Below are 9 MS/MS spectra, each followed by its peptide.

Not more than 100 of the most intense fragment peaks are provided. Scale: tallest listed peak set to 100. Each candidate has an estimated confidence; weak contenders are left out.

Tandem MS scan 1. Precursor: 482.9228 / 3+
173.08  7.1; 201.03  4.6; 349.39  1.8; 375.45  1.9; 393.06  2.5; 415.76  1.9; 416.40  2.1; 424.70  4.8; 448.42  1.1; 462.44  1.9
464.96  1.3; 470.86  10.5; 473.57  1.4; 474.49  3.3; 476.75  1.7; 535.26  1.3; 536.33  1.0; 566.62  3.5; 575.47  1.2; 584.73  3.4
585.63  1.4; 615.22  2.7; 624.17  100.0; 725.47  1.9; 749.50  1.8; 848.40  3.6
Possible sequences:
* SLDGHIVNYSTLK (prob. 0.90)
Measured neutral mass: 1445.747 Da
Order not shown by the fragments: S1-L2, G4-V7, N8-K13
Annotation: a2 = 173.08; b2 = 201.03; y11(3+) = 416.40; y10(2+) = 566.62; y11(2+) = 624.17; y6 = 725.47

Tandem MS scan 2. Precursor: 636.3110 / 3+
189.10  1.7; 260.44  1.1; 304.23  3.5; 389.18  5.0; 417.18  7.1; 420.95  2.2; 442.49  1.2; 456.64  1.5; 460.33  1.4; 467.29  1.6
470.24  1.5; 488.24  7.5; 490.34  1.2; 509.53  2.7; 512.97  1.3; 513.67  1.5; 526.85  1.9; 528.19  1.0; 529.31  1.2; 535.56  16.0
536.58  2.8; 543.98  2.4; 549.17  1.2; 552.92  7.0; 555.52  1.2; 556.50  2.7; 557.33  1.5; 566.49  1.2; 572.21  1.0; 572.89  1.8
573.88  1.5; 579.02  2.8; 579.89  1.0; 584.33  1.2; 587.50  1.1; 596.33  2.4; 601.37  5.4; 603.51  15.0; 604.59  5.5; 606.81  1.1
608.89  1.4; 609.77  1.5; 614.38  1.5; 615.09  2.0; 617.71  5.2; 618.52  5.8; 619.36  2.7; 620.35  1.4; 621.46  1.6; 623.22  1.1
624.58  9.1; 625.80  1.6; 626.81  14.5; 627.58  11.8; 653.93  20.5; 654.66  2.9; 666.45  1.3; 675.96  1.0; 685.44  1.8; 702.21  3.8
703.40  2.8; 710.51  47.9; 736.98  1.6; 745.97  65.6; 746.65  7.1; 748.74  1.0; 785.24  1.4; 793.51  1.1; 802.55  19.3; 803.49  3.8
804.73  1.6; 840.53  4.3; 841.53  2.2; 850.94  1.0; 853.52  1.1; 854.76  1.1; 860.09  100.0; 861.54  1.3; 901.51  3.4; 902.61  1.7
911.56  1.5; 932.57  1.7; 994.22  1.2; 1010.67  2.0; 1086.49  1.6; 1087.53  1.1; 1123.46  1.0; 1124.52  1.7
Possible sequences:
* GMDIAITTSAQNNEDAKK (prob. 0.90)
Measured neutral mass: 1905.911 Da
Order not shown by the fragments: G1-M2, A10-K18
Annotation: b3 = 304.23; a4 = 389.18; b4 = 417.18; b5 = 488.24; y9(2+) = 509.53; y15(3+) = 535.56; y10-18(2+) = 543.98; y10(2+) = 552.92; b6 = 601.37; y11(2+) = 603.51; y12(2+) = 653.93; y13(2+) = 710.51; y14(2+) = 745.97; y15(2+) = 802.55; y16(2+) = 860.09

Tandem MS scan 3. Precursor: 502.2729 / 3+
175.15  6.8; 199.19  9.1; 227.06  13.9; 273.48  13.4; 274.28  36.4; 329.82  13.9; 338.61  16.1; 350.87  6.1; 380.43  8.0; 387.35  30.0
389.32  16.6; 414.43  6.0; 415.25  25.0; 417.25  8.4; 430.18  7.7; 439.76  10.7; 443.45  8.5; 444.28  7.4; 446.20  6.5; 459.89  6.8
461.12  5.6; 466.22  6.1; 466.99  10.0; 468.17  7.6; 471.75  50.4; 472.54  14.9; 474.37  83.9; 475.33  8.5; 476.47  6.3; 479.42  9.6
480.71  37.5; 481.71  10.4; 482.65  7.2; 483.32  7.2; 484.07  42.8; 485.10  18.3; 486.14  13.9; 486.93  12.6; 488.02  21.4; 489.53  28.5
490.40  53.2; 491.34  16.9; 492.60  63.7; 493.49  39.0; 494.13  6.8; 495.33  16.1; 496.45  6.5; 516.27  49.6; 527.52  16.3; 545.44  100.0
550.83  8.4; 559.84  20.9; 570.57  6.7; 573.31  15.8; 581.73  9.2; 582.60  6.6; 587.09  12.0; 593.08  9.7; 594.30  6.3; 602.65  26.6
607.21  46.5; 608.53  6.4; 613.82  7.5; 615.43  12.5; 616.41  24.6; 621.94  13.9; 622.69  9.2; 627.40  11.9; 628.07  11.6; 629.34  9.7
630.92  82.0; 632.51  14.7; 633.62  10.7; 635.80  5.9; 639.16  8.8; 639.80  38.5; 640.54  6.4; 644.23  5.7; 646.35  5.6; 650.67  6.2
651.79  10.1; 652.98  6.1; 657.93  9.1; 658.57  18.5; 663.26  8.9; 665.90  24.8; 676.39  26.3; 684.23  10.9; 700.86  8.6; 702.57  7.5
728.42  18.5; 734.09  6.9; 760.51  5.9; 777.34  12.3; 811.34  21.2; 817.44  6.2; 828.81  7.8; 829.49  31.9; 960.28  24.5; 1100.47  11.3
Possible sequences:
* LLDTGDITMASIVR (prob. 0.99)
Measured neutral mass: 1503.797 Da
Order not shown by the fragments: D3-T4, G5-D6
Annotation: y1 = 175.15; a2 = 199.19; y2 = 274.28; y3 = 387.35; y7(2+) = 389.32; b8(2+) = 415.25; b4 = 443.45; b9-18(2+) = 471.75; y4 = 474.37; y4 13C = 475.33; b9(2+) = 480.71; b10(2+) = 516.27; y5 = 545.44; b11-18(2+) = 550.83; b11(2+) = 559.84; b6 = 615.43; b12(2+) = 616.41; y12(2+) = 639.80; b13(2+) = 665.90; y6 = 676.39; b7 = 728.42; b8 = 829.49

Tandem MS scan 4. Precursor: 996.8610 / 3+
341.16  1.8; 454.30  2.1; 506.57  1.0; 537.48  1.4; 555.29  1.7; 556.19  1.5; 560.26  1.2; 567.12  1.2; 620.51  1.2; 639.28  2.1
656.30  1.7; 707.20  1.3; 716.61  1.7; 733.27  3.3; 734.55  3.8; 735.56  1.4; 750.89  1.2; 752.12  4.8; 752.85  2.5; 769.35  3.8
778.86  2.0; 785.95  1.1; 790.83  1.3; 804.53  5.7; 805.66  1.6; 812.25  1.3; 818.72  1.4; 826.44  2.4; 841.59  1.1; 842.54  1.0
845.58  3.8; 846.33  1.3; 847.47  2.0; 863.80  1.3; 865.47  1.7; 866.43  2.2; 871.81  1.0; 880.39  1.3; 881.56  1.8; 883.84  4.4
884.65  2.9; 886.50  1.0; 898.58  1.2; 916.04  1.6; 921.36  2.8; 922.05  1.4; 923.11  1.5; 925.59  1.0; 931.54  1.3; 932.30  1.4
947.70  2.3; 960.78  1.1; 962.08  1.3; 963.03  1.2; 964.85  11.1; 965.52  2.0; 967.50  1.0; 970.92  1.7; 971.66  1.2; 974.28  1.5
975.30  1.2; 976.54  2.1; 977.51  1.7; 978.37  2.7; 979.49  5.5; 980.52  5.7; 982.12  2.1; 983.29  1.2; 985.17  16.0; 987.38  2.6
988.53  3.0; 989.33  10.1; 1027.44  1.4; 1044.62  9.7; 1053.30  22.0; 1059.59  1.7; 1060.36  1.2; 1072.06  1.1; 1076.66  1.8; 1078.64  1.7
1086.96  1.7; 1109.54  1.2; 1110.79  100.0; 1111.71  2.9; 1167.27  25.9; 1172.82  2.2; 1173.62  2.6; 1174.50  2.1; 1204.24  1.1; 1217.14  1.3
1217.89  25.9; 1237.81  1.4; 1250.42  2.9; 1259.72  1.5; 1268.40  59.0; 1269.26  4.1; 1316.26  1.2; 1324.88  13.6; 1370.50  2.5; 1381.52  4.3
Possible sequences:
* LNLITTIDQPTQAQNLAYADRPAWFK (prob. 0.90)
Measured neutral mass: 2987.561 Da
Order not shown by the fragments: L1-N2, P10-D20, R21-K26
Annotation: b4 = 454.30; y6 = 804.53; y6 13C = 805.66; y24(3+) = 921.36; y17(2+) = 989.33; y18(2+) = 1053.30; y19(2+) = 1110.79; y20(2+) = 1167.27; y21(2+) = 1217.89; y22(2+) = 1268.40; y23(2+) = 1324.88; y24(2+) = 1381.52

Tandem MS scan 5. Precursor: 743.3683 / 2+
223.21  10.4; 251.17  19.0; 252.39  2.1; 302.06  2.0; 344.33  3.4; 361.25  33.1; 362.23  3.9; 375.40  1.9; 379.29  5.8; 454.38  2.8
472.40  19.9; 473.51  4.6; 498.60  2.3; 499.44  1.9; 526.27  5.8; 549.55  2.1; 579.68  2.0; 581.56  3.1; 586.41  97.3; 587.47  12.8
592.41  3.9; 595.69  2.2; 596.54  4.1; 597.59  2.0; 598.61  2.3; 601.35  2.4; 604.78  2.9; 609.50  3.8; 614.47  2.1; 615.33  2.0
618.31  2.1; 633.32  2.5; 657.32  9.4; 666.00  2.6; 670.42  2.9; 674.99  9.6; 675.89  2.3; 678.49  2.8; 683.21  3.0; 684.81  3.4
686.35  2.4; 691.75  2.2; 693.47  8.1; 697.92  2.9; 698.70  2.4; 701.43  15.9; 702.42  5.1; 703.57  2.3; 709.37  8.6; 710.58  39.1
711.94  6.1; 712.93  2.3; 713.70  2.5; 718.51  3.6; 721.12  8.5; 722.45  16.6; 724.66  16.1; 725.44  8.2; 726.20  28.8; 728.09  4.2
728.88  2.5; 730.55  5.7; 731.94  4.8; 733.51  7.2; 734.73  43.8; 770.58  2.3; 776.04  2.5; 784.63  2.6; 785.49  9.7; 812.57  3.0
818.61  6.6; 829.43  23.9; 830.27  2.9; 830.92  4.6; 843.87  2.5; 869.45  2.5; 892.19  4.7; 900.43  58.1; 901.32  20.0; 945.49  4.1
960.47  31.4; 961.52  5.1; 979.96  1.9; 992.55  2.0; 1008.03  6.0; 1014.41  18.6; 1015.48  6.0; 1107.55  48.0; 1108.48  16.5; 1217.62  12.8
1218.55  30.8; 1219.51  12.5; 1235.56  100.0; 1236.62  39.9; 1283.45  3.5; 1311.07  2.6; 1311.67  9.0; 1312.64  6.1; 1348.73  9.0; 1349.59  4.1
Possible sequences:
* HIQFMQDNPTVR (prob. 0.99)
Measured neutral mass: 1484.722 Da
Order not shown by the fragments: T10-V11
Annotation: a2 = 223.21; b2 = 251.17; b3-18 = 361.25; y3 = 375.40; b3 = 379.29; y4-18 = 454.38; y4 = 472.40; y4 13C = 473.51; b4 = 526.27; y5 = 586.41; y5 13C = 587.47; y10(2+) = 618.31; b5 = 657.32; y11(2+) = 674.99; y6 = 701.43; y6 13C = 702.42; precursor-18(2+) = 734.73; b6 = 785.49; y7 = 829.43; y7 13C = 830.27; b7 = 900.43; b7 13C = 901.32; y8 = 960.47; y8 13C = 961.52; b8 = 1014.41; b8 13C = 1015.48; y9 = 1107.55; y9 13C = 1108.48; y10-18 = 1217.62; y10-17 = 1218.55; y10-17 13C = 1219.51; y10 = 1235.56; y10 13C = 1236.62; b11 = 1311.67; b11 13C = 1312.64; y11 = 1348.73; y11 13C = 1349.59

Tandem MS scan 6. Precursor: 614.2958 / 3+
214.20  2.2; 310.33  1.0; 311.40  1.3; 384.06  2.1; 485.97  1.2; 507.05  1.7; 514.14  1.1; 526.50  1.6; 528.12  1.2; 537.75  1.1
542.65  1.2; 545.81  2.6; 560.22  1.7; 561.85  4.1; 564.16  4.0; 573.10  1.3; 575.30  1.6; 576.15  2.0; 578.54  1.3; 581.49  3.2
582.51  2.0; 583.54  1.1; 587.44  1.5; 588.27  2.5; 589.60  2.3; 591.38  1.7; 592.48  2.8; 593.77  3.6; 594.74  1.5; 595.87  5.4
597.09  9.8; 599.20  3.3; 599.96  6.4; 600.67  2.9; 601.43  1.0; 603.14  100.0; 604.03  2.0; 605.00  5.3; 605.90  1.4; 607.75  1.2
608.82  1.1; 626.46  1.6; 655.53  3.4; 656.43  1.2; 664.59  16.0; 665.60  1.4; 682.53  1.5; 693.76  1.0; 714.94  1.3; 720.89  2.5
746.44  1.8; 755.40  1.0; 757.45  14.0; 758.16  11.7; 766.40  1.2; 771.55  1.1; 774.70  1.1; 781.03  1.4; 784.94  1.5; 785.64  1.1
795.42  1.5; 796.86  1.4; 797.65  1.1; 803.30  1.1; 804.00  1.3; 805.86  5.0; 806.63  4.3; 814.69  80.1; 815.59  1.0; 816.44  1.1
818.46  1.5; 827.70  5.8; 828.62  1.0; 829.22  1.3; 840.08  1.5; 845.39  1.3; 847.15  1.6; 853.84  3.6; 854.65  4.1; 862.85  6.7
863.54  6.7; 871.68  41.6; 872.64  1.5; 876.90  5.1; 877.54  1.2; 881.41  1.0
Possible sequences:
* VNNWEWMDTYLNKK (prob. 0.99)
Measured neutral mass: 1839.866 Da
Order not shown by the fragments: W6-K14
Annotation: b2 = 214.20; y9(2+) = 599.96; y10(2+) = 664.59; y11(2+) = 757.45; y12(2+) = 814.69; y13(2+) = 871.68

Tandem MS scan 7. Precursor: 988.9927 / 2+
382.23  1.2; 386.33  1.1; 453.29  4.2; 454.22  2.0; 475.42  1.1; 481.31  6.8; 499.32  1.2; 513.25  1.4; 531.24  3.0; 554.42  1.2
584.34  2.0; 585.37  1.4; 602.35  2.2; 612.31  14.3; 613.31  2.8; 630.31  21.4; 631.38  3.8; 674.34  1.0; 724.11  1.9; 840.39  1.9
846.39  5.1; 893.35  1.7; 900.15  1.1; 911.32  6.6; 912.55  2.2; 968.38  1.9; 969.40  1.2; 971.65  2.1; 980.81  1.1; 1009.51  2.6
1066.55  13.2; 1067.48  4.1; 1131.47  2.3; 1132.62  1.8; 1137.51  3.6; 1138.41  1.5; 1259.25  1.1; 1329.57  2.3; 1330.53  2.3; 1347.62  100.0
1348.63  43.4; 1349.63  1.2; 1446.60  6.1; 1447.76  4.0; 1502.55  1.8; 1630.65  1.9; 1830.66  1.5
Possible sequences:
* GGGDMLVPLAGYGTNVQAEK (prob. 0.90)
Measured neutral mass: 1975.971 Da
Order not shown by the fragments: G1-L6, P8-L9, G13-K20
Annotation: b6 = 531.24; a7 = 602.35; b7-18 = 612.31; b7-18 13C = 613.31; b7 = 630.31; b7 13C = 631.38; b9 = 840.39; y8 = 846.39; b10 = 911.32; y9 = 1009.51; y10 = 1066.55; y10 13C = 1067.48; b12 = 1131.47; b12 13C = 1132.62; y11 = 1137.51; y11 13C = 1138.41; y13-18 = 1329.57; y13-17 = 1330.53; y13 = 1347.62; y13 13C = 1348.63; y14 = 1446.60; y14 13C = 1447.76

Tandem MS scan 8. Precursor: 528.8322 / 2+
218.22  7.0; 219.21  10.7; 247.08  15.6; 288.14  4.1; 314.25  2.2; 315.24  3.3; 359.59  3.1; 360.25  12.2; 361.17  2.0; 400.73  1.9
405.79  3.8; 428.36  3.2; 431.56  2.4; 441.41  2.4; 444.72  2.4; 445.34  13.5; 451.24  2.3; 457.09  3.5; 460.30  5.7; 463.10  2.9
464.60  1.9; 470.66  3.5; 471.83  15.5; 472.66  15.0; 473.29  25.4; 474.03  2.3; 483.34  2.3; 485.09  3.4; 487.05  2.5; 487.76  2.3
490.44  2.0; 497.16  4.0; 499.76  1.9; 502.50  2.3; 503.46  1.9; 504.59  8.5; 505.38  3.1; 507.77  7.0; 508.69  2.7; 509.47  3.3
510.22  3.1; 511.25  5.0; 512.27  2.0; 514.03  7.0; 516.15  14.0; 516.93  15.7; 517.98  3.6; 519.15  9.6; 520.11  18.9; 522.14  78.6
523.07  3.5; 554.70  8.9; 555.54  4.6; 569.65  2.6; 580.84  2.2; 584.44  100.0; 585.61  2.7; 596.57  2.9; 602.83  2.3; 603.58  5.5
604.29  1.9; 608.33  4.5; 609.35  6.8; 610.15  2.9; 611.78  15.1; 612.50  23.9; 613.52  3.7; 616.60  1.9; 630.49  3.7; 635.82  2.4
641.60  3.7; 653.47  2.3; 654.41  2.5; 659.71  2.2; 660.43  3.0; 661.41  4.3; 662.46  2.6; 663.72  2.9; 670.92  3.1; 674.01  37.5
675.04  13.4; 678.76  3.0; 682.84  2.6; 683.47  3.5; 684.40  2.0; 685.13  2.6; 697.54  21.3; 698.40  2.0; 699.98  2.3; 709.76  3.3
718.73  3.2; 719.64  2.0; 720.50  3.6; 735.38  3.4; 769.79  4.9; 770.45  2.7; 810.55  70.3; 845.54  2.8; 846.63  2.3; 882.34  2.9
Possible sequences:
* FVLLPQALR (prob. 0.99)
Measured neutral mass: 1055.650 Da
Order not shown by the fragments: F1-V2, P5-A7, L8-R9
Annotation: a2 = 219.21; b2 = 247.08; y2 = 288.14; b3 = 360.25; b3 13C = 361.17; a4 = 445.34; b4 = 473.29; precursor-18(2+) = 520.11; y5 = 584.44; y5 13C = 585.61; y6 = 697.54; y7 = 810.55

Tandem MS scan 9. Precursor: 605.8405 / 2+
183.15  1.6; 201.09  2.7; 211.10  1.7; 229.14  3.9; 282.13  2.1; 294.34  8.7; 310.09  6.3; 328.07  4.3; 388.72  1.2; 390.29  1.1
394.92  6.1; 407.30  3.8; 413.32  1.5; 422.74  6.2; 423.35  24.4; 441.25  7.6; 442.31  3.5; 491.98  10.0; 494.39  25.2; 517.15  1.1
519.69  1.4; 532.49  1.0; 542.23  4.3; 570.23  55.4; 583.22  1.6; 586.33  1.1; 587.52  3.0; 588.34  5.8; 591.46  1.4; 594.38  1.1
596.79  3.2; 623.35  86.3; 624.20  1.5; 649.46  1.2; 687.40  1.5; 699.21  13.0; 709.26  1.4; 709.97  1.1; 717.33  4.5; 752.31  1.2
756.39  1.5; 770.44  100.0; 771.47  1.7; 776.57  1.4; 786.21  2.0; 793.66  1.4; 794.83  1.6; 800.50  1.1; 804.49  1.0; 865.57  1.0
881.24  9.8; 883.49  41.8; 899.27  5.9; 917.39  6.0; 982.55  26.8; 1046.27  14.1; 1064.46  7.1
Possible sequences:
* EVVLFESLFK (prob. 0.99)
Measured neutral mass: 1209.666 Da
Order not shown by the fragments: E1-V2, F9-K10
Annotation: a2 = 201.09; b2 = 229.14; y2 = 294.34; b3-18 = 310.09; b3 = 328.07; y3 = 407.30; b4-18 = 423.35; b4 = 441.25; y8(2+) = 491.98; y4 = 494.39; b5-18 = 570.23; b5 = 588.34; precursor-18(2+) = 596.79; y5 = 623.35; y5 13C = 624.20; b6 = 717.33; y6 = 770.44; y6 13C = 771.47; y7 = 883.49; b8 = 917.39; y8 = 982.55

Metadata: The study covers Bathymodiolus thermophilus and Bathymodiolus azoricus. Protease: trypsin. Fragment masses are of low resolution, good to about 0.5 m/z.